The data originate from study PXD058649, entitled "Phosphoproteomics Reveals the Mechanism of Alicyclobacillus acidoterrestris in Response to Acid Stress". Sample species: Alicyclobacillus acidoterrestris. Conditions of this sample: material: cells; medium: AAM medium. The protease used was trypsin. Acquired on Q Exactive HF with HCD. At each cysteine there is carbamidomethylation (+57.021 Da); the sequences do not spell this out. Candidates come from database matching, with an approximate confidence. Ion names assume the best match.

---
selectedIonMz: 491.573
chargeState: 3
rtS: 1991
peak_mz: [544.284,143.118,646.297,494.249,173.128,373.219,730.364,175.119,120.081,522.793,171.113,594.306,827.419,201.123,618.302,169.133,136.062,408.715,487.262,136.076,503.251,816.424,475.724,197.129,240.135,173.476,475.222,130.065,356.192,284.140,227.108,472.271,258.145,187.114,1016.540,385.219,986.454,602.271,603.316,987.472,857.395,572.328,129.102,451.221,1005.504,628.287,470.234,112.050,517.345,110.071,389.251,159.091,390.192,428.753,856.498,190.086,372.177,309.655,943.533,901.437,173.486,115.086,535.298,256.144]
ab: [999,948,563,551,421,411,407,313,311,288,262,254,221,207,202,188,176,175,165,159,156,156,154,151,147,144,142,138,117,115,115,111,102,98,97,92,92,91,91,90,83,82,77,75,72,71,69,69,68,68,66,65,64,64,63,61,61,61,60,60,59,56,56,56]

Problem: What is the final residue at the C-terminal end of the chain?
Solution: Arginine, written R.

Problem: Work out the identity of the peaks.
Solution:
175.119,y1 +R
373.219,y3 +PT
187.114,y3++
487.262,y4 +N
544.284,y5 +G
730.364,y6 +W
827.419,y7 +P
385.219,b3 +DLR
646.297,b5 +CT
372.177,b6++ +P
986.454,b8 +WG
356.192,y3-NH3
470.234,y4-NH3
628.287,b5-H2O
201.123,a2
618.302,a5
159.091,imm. W

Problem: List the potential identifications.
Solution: DLRCTPWGNPTR (0.99)

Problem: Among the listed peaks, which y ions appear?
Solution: y1, y3, y4, y5, y6 and y7.

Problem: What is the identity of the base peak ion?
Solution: mz=544.284; ion=y5; description=the last 5 residues (GNPTR), charge 1+

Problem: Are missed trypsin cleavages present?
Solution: 1 altogether: after R3.